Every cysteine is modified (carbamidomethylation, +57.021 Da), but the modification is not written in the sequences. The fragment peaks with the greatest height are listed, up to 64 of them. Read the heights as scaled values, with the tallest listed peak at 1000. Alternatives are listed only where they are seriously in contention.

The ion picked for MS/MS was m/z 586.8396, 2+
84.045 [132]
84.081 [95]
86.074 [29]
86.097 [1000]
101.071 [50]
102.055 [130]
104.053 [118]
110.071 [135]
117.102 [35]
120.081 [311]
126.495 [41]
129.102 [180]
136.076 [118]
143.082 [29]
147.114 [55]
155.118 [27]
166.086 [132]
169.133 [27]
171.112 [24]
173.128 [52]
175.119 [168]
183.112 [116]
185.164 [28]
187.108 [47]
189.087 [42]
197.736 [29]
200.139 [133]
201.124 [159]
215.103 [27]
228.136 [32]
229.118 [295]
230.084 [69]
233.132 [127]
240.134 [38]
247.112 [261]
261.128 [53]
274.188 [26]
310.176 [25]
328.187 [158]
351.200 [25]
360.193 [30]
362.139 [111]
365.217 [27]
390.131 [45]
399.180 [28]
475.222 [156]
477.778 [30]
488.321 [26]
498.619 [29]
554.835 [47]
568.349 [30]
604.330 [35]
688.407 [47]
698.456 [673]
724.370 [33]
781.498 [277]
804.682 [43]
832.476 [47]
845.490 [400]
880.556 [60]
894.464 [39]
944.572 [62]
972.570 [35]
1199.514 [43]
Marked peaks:
| m/z | ion |
|---|---|
| 175.119 | y1 +R |
| 274.188 | y2 +V |
| 488.321 | y4 +TL |
| 698.456 | y6 +LP |
| 845.490 | y7 +M(ox) |
| 229.118 | b2 +LD |
| 328.187 | b3 +V |
| 475.222 | b4 +M(ox) |
| 568.349 | y5-17 |
| 781.498 | y7-64 |
| 880.556 | y8-64 |
| 310.176 | b3-18 |
| 201.124 | a2 |
| 187.108 | int DV-28 |
| 215.103 | int DV |
| 233.132 | int M(ox)L-28 |
| 247.112 | int VM(ox) |
| 261.128 | int M(ox)L |
| 360.193 | int VM(ox)L |
| 362.139 | int DVM(ox) |
| 86.097 | imm L/I |
| 104.053 | imm M |
Shortlist:
- LDVM(ox)LPTLVR | secure, 99%
Monoisotopic mass: 1171.6635 Da
Intensity explained: 61%
Backbone bonds with an ion: 6 of 9
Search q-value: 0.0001
Observed mass: 1171.665 Da
Order taken from the database: L1-D2, L5-P6, T7-L8

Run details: The sample originates from Sordaria macrospora. Conditions of this sample: strain: R19027 (wild type); genotype: wild type; genome: PRJNA391581; material: mycelium; time: 7 days; medium: BMM liquid medium; method: trypsin digestion, pH 8. The proteins were cleaved with trypsin.